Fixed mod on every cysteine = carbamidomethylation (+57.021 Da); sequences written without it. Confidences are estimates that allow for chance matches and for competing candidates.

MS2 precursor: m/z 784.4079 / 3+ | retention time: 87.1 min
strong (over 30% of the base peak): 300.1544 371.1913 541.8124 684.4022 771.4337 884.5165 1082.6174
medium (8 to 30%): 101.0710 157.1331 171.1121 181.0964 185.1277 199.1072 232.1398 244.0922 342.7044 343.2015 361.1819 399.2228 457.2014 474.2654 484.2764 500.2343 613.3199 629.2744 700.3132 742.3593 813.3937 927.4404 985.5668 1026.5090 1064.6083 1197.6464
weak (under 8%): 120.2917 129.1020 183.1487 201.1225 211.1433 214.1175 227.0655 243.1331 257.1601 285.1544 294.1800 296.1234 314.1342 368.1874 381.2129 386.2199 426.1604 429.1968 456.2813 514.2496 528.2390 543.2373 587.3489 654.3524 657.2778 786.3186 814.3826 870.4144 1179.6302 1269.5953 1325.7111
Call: AIDALEEAGGVQDPTLSPLIEGR
Chance of being right: 0.99
Calculated monoisotopic mass: 2350.2016 Da
Mass error: +0.1 ppm
Residues the ladder does not order: A1-I2, G22-R23
Interpreted peaks: Q immonium (101.0710), a2 (157.1331), internal-PT-CO (171.1121), y3++ (181.0964), internal-PL-CO (183.1487), b2 (185.1277), internal-PT (199.1072), internal-LS (201.1225), internal-PL (211.1433), internal-GGV (214.1175), y2 (232.1398), internal-LE (243.1331), internal-QD (244.0922), internal-GVQ (285.1544), y5++ (294.1800), internal-DPT-H2O (296.1234), b3 (300.1544), internal-DPT (314.1342), y6++ (342.7044), y3 (361.1819), b4 (371.1913), y7++ (386.2199), internal-PTLS (399.2228), internal-DALE (429.1968), a5 (456.2813), y4 (474.2654), b5 (484.2764), y10++ (541.8124), y5 (587.3489), b6 (613.3199), y12-H2O++ (654.3524), y6 (684.4022), b7 (742.3593), y7 (771.4337), b8 (813.3937), b9 (870.4144), y8 (884.5165), b10 (927.4404), y9 (985.5668), b11 (1026.5090), y10-H2O (1064.6083), y10 (1082.6174), y11-H2O (1179.6302), y11 (1197.6464), b13 (1269.5953), y12 (1325.7111)

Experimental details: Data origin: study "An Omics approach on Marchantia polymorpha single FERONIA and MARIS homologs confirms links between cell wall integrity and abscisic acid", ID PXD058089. Organism: Marchantia polymorpha. Conditions of this sample: run type: fraction series; material: thallus with rhizoids; pooled conditions: Tak-1, Tak-2, Mpfer-1, Mpmri-1; extract: strong cation exchange fractionation; fraction: SCX fraction 5. Proteins were subjected to digestion with trypsin. The peptide ions were fragmented by HCD; the mass spectrometer was Q Exactive Plus.